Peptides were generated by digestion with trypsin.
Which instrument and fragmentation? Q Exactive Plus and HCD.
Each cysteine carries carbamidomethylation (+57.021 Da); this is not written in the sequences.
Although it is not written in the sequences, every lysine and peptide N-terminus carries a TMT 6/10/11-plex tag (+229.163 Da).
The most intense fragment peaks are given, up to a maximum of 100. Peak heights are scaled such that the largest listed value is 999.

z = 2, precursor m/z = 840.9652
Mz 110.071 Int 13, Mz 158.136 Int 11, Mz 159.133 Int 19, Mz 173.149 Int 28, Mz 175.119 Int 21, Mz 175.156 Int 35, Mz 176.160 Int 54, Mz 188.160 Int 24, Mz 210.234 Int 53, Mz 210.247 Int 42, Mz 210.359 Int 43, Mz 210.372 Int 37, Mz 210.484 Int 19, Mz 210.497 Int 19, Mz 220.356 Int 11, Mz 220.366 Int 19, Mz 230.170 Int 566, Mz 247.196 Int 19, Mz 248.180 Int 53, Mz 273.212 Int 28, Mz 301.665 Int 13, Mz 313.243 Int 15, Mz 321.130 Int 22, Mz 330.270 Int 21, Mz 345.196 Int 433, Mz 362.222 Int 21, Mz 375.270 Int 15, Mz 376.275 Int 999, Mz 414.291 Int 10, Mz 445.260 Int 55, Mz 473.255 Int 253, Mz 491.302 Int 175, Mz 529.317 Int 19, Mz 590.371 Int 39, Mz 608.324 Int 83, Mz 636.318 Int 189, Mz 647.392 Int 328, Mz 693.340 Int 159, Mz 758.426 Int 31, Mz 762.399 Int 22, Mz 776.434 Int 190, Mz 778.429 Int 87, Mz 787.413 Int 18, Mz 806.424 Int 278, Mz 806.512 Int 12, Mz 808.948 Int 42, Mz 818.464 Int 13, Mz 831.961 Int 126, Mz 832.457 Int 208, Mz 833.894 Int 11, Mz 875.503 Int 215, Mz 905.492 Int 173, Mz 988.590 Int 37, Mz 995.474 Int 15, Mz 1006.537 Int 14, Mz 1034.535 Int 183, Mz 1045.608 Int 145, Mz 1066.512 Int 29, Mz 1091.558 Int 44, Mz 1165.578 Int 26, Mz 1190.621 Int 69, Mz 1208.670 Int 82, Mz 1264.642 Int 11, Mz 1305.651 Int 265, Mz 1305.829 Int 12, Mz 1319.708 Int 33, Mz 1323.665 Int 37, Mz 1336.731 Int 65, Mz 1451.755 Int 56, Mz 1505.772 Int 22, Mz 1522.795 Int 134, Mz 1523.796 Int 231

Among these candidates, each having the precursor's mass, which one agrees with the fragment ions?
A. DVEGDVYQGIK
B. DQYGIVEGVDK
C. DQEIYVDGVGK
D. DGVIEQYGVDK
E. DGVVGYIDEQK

B - DQYGIVEGVDK. b and y ion matches: 4 for A, 20 for B, 6 for C, 10 for D and 4 for E.

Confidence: 0.99
Matched peaks:
- intact tag, 230.170
- b1, 345.196
- y1, 376.275
- a2, 445.260
- b2, 473.255
- y2, 491.302
- y3, 590.371
- a3, 608.324
- b3, 636.318
- y4, 647.392
- b4, 693.340
- y5-H2O, 758.426
- y5, 776.434
- a5, 778.429
- b5, 806.424
- p-H2O^2, 831.961
- p-NH3^2, 832.457
- y6, 875.503
- b6, 905.492
- y7, 988.590
- a7, 1006.537
- b7, 1034.535
- y8, 1045.608
- b8, 1091.558
- b9, 1190.621
- y9, 1208.670
- b10, 1305.651
- y10-NH3, 1319.708
- y10, 1336.731